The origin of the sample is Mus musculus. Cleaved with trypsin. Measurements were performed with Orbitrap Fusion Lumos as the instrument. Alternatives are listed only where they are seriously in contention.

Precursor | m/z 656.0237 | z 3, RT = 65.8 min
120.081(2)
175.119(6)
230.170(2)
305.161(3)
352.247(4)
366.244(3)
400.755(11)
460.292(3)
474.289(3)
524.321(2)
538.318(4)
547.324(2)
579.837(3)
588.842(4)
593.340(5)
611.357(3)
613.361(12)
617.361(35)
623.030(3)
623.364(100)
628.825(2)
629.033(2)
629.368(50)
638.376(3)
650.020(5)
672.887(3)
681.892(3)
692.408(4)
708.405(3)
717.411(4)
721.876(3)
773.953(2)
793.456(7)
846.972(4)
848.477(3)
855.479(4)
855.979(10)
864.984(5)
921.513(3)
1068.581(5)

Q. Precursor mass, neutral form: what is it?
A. Mass (neutral) 1965.049 Da, computed as (m/z − 1.00728) × 3.

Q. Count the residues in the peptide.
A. Length: 13 residues.

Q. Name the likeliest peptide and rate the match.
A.
1) (tmt)-K(tmt)GSS(ph)FQTVSALFR (0.95)

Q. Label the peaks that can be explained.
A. imm F at 120.081; y_1 at 175.119; intact tag at 230.170; y_2-NH3 at 305.161; b_3++ at 366.244; b_4-H3PO4++ at 400.755; b_5-H3PO4++ at 474.289; b_6-H3PO4++ at 538.318; b_7-H3PO4++ at 588.842; y_5 at 593.340; precursor-H3PO4+++ at 623.364; b_7-H2O++ at 628.825; b_8-H3PO4++ at 638.376; precursor-H2O+++ at 650.020; b_9-H3PO4++ at 681.892; y_6 at 692.408; b_10-H3PO4++ at 717.411; b_9-H2O++ at 721.876; b_11-H3PO4++ at 773.953; y_7 at 793.456; y_8 at 921.513; y_9 at 1068.581

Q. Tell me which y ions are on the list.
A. y1, y5, y6, y7, y8 and y9.

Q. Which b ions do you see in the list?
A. b3.

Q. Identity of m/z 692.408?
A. The peak at m/z 692.408 is assigned to y_6, which represents the last 6 residues (VSALFR), charge 1+.